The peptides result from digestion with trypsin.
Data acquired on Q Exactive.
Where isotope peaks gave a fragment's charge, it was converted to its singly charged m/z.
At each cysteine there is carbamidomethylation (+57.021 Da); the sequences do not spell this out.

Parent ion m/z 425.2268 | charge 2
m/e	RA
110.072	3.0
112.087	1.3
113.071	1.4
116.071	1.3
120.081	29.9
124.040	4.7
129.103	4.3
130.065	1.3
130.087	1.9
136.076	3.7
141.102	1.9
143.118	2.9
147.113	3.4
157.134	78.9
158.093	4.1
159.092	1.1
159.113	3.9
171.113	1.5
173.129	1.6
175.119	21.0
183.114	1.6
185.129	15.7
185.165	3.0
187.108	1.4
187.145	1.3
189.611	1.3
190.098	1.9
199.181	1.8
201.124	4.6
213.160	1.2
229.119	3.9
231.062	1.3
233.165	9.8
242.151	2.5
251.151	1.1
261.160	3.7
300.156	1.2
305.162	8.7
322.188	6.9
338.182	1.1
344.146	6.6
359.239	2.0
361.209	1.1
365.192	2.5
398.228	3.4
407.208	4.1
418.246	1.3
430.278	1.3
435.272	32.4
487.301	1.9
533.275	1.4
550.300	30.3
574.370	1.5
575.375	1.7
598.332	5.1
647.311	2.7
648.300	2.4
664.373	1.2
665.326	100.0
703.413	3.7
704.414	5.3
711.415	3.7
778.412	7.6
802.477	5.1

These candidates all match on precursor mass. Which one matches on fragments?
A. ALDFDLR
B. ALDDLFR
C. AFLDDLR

Option B. Compare the matched b and y ions: 6 for A, 8 for B and 2 for C.

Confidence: 0.99
Fragment assignments:
mz,ion
175.119,y1
322.188,y2
435.272,y3
550.300,y4
665.326,y5
778.412,y6
185.129,b2
300.156,b3
158.093,y1-NH3
305.162,y2-NH3
418.246,y3-NH3
533.275,y4-NH3
647.311,y5-H2O
648.300,y5-NH3
157.134,a2
201.124,int LD-CO
229.119,int LD
231.062,int DD
233.165,int LF-CO
261.160,int LF
344.146,int LDD
112.087,R-NH3 immonium
120.081,F immonium